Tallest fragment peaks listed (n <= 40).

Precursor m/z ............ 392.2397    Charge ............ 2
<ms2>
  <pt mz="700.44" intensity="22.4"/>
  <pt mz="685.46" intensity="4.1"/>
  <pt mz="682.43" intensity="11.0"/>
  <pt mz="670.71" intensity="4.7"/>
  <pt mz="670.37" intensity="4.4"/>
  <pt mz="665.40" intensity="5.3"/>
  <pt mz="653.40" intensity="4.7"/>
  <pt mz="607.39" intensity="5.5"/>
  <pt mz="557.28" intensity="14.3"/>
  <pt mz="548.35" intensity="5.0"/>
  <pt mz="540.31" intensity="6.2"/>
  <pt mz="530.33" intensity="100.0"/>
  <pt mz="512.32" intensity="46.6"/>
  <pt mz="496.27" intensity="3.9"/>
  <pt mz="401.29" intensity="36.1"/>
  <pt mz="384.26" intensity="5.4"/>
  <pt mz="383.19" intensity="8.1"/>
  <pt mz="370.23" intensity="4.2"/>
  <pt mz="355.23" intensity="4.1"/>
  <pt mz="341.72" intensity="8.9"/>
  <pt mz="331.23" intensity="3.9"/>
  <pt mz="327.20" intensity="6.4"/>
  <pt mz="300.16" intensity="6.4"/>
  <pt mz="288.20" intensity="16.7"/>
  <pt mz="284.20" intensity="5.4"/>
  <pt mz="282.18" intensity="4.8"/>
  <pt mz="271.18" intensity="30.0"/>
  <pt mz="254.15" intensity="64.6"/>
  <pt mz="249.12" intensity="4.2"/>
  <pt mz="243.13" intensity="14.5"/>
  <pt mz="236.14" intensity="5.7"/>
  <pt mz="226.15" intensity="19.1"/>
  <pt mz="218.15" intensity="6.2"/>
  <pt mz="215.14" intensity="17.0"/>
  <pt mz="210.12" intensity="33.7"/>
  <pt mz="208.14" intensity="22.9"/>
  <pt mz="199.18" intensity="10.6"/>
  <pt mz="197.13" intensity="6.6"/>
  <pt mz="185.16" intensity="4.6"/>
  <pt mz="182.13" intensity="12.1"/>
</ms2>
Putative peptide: T[-18.0106]GIEIIR, likely
Peak labels:
530.33	y4
254.15	b3
512.32	y4-H2O
401.29	y3
271.18	y2-NH3
700.44	y6
226.15	a3
215.14	int(IE-CO)
288.20	y2
243.13	int(IE)
682.43	y6-H2O
341.72	y6-H2O++
383.19	b4
300.16	int(GIE)
236.14	b3-H2O
384.26	y3-NH3
496.27	b5

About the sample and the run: The sample derives from Chlorobaculum tepidum TLS. The sample: material: whole cell lysate; time: 40 hours post incubation. Protein cleavage by trypsin. The fragmentation method was HCD.